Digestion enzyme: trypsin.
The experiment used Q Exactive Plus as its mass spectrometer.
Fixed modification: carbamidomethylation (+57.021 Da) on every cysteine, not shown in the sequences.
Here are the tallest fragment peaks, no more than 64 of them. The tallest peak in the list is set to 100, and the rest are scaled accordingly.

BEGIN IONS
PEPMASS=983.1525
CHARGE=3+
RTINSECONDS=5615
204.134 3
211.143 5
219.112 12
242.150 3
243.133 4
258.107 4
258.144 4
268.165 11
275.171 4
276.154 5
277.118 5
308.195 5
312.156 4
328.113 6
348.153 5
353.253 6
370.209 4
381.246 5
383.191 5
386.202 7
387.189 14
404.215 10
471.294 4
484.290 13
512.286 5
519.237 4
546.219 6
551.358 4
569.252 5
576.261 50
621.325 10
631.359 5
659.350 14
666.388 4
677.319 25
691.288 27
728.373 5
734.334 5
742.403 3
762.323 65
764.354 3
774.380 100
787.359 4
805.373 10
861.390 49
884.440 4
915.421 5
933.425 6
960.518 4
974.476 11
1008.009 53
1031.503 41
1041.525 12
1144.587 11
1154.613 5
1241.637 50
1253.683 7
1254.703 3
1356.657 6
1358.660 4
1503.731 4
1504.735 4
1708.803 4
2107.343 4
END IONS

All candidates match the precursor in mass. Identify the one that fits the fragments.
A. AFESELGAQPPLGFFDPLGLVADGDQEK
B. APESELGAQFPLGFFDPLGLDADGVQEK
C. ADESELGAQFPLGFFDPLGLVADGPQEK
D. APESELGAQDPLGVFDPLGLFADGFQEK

A - AFESELGAQPPLGFFDPLGLVADGDQEK. The number of matched b and y ions is 21 for A, 10 for B, 2 for C and 2 for D.

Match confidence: 99%
Ion assignments:
- y7, 762.323
- y19++, 1008.009
- y12, 1241.637
- y5, 576.261
- y8, 861.390
- y10, 1031.503
- y6, 691.288
- b6, 677.319
- int PPLGFF, 659.350
- y3-NH3, 387.189
- b2, 219.112
- y9, 974.476
- y11, 1144.587
- int PLG, 268.165
- y12++, 621.325
- y3, 404.215
- b8, 805.373
- y3-H2O, 386.202
- b9, 933.425
- b5-H2O, 546.219
- y13, 1356.657
- int PPL, 308.195
- y2, 276.154
- b3, 348.153
- int PPLGF, 512.286
- int PL, 211.143
- b7, 734.334
- b9-H2O, 915.421
- int DPLG, 383.191
- int FE, 277.118
- int PLGL, 381.246
- y2-H2O, 258.144
- int PLGLVA, 551.358
- b8-H2O, 787.359
- y14 M+1, 1504.735
- y14, 1503.731
- int EL, 243.133
- int QE, 258.107
- y4, 519.237
- int LGAQ, 370.209
- int LGA, 242.150